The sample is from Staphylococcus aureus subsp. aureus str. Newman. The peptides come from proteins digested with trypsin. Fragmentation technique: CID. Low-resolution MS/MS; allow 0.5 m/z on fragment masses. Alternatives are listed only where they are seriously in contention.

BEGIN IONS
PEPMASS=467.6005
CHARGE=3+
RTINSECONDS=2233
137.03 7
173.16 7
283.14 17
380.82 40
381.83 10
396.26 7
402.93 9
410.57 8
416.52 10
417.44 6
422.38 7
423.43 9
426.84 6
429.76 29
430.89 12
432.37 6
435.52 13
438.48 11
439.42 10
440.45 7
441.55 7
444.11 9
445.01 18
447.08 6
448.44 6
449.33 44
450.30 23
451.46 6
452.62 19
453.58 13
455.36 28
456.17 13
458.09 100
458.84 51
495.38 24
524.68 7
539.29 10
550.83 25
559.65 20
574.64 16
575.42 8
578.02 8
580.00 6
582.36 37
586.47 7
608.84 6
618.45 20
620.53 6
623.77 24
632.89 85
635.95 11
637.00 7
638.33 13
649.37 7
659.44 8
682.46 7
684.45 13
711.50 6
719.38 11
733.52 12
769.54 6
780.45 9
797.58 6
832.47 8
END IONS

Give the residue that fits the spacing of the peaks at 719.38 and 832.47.
The gap is 113.09, which matches leucine or isoleucine (L/I), residue mass 113.08.

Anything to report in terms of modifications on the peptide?
Affirmative: a heavy SILAC label on K1 and a heavy SILAC label on K13.

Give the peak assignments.
283.14: y3 +AGK(+8.01) | 495.38: y5 +PD | 719.38: y7 +SH | 832.47: y8 +I | 582.36: y11++ +FAI | 632.89: y12++ +T | 682.46: b6 | 769.54: b7 +S | 559.65: b10++ +HPD | 137.03: y1-H2O | 550.83: b10-H2O++ | 623.77: b12++ or y12-H2O++

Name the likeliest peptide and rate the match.
* K(+8.01)TFAIISHPDAGK(+8.01) (0.99)